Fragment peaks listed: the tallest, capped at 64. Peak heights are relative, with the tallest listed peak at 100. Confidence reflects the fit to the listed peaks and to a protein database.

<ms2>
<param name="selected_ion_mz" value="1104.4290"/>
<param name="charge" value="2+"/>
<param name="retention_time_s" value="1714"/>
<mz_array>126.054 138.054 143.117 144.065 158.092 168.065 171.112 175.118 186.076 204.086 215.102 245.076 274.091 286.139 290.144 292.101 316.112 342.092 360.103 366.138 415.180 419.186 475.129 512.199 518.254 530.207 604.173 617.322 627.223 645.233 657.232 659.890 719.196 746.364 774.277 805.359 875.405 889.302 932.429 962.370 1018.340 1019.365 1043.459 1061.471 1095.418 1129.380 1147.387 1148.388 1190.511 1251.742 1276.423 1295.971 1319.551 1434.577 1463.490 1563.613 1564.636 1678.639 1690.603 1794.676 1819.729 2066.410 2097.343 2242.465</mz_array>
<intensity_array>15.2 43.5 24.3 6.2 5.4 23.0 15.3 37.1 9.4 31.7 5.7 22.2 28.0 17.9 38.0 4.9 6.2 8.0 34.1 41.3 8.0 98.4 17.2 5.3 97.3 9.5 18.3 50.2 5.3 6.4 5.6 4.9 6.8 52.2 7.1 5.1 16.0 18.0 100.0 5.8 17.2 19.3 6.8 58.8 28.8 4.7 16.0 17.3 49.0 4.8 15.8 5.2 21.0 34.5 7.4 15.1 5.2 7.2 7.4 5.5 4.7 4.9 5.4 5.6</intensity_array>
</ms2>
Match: AVDEDDEDEEEGEEVVEDR (prob. 99%)
Modified residues: none
Formula: C86H130N22O46
Error: -3.4 ppm
Explained intensity: 77%
What each peak is:
143.117: a2
158.092: y1-NH3
171.112: b2
175.118: y1
215.102: VD internal
245.076: DE internal
286.139: b3
290.144: y2
316.112: EEG internal
342.092: DED-H2O internal
360.103: DED internal
415.180: b4
419.186: y3
475.129: DEDD internal
512.199: b5-H2O
518.254: y4
530.207: b5
617.322: y5
627.223: b6-H2O
645.233: b6
746.364: y6
774.277: b7
875.405: y7
889.302: b8
932.429: y8
1018.340: b9
1019.365: y17++
1043.459: y9-H2O
1061.471: y9
1095.418: p-H2O++
1129.380: b10-H2O
1147.387: b10
1148.388: b10 isotope
1190.511: y10
1276.423: b11
1319.551: y11
1434.577: y12
1563.613: y13
1678.639: y14
1690.603: b15

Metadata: Taxonomy: Homo sapiens. Sample conditions: material: urine. Fragmented by HCD.